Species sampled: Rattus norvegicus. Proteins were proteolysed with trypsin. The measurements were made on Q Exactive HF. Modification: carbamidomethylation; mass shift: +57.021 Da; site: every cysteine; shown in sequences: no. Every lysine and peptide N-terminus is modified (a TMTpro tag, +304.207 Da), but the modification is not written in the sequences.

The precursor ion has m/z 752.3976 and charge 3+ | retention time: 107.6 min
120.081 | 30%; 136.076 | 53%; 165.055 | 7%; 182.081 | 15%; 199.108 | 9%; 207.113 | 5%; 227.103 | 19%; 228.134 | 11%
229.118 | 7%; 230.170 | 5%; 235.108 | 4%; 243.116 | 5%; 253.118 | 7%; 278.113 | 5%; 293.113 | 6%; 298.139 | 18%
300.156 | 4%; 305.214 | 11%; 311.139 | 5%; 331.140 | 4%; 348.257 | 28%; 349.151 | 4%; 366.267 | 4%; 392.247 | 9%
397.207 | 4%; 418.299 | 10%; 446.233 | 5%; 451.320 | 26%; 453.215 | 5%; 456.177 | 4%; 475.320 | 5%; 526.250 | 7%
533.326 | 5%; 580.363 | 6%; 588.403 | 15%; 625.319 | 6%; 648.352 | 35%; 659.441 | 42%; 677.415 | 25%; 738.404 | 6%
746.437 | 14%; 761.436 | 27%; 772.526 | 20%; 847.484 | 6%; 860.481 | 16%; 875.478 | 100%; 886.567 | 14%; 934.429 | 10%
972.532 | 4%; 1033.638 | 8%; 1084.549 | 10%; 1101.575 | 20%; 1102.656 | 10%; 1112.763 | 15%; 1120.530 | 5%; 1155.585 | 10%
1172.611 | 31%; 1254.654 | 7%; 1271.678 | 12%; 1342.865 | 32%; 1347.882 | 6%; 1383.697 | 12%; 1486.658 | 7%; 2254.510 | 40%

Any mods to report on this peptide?
Nope.

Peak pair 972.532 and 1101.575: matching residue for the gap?
The interval measures 129.043 and matches glutamate (E), residue mass 129.043.

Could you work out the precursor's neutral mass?
Result 2254.171 Da; calc: (m/z − 1.00728) × 3.

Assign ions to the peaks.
{"136.076": "imm Y", "182.081": "y1", "235.108": "y2-H2O", "253.118": "y2", "298.139": "internal-PEA", "300.156": "internal-EAV", "305.214": "tag ion", "349.151": "internal-NYA", "397.207": "internal-PEAV", "418.299": "b1", "526.250": "internal-PEAVE", "533.326": "b2", "625.319": "internal-PEAVEV", "648.352": "b3", "761.436": "b4", "847.484": "a5", "875.478": "b5", "972.532": "b6", "1084.549": "b7-NH3", "1101.575": "b7", "1155.585": "b8-NH3", "1172.611": "b8", "1254.654": "b9-NH3", "1271.678": "b9", "1383.697": "b10-NH3"}

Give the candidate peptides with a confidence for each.
LDDLNPEAVEVLLNYAY - 99%

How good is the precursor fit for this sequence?
That is an error of +0.7 ppm, since the calculated m/z is 752.3971.

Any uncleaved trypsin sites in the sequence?
Zero.

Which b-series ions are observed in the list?
b1, b2, b3, b4, b5, b6, b7, b8 and b9.